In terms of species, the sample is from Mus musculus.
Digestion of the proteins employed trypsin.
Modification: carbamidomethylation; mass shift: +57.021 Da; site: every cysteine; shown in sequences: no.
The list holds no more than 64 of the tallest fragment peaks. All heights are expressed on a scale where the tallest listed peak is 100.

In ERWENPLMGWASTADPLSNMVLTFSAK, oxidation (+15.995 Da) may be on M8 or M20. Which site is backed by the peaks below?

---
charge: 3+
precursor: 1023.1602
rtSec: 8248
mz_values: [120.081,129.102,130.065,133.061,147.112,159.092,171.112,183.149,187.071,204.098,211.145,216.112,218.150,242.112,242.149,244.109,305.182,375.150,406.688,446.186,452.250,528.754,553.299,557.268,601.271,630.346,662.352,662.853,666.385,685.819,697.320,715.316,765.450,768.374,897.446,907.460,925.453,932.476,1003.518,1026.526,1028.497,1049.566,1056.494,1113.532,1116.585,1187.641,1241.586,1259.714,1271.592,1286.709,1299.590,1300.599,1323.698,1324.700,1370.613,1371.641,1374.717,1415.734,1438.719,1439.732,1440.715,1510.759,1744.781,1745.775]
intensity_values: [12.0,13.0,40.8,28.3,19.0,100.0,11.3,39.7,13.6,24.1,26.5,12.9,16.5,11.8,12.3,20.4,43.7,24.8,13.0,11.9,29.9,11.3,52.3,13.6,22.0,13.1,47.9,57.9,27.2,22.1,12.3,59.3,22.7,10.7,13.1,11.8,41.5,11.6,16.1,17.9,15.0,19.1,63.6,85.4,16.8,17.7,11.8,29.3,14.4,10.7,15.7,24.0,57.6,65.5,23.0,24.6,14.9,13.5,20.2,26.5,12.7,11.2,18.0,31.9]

It sits on M20: ERWENPLMGWASTADPLSNM(ox)VLTFSAK. Checked against y12 2+ at 662.352, b8 at 1056.494 and y12 at 1323.698: M20 fits, no fit for M8.

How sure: high, 99%
Ion assignments: 120.081: imm. F, 129.102: y1-H2O, 147.112: y1, 159.092: imm. W, 183.149: internal-PL-CO, 187.071: internal-AD, 211.145: internal-PL, 216.112: internal-GW-CO, 218.150: y2, 244.109: internal-GW, 305.182: y3, 375.150: internal-MGW, 406.688: b6 2+, 446.186: internal-MGWA, 452.250: y4, 528.754: b8 2+, 553.299: y5, 557.268: b9 2+, 601.271: b4, 662.352: y12 2+, 662.853: y12 2+ isotope, 666.385: y6, 685.819: b11 2+, 715.316: b5, 765.450: y7, 925.453: b7, 1026.526: y9, 1028.497: a8, 1049.566: y10-CH4SO, 1056.494: b8, 1271.592: a10, 1299.590: b10, 1300.599: b10 isotope, 1323.698: y12, 1324.700: y12 isotope, 1438.719: y13, 1439.732: y13 isotope, 1744.781: b15, 1745.775: b15 isotope